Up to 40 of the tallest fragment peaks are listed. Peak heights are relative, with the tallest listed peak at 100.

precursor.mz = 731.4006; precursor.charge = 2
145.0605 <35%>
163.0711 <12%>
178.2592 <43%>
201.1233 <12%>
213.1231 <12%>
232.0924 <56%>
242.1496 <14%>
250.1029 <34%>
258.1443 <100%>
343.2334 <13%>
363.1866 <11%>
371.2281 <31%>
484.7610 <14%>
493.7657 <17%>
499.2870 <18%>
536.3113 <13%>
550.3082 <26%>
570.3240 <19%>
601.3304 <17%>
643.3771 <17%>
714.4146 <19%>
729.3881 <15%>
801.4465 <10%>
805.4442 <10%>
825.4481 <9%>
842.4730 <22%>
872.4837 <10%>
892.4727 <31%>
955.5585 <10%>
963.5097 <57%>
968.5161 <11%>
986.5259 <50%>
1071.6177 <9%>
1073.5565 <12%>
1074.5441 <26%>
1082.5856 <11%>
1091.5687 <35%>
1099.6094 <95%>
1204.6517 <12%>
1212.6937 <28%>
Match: SGLLQASKSNLISGS, 0.99
Monoisotopic mass: 1460.7835 Da
Error: +2.2 ppm
Backbone bonds with an ion: 11 of 14
Source protein: Prenylcysteine oxidase 1 (PCYOX1, Q9UHG3)
Protein positions: 259-273
Measured neutral mass: 1460.787 Da
Explained peaks: 145.0605 = b2+ | 163.0711 = y2+ | 201.1233 = internal-IS | 232.0924 = y3-H2O+ | 242.1496 = internal-LQ | 250.1029 = y3+ | 258.1443 = b3+ | 343.2334 = a4+ | 363.1866 = y4+ | 371.2281 = b4+ | 484.7610 = b10-H2O++ | 493.7657 = b10++ | 499.2870 = b5+ | 550.3082 = b11++ | 570.3240 = b6+ | 805.4442 = y8+ | 872.4837 = b9+ | 892.4727 = y9+ | 963.5097 = y10+ | 968.5161 = b10-H2O+ | 986.5259 = b10+ | 1071.6177 = a11+ | 1073.5565 = y11-H2O+ | 1074.5441 = y11-NH3+ | 1082.5856 = b11-NH3+ | 1091.5687 = y11+ | 1099.6094 = b11+ | 1204.6517 = y12+ | 1212.6937 = b12+

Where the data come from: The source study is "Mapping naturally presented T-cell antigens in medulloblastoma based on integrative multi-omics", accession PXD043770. The sample was prepared from Homo sapiens. Recorded for this sample: material: brain tumor tissue; clinical group: medulloblastoma; extract: HLA class II immunoprecipitation (Tü39 and L243). Undigested sample; no protease applied. Instrument and fragmentation method: Orbitrap Fusion Lumos, HCD.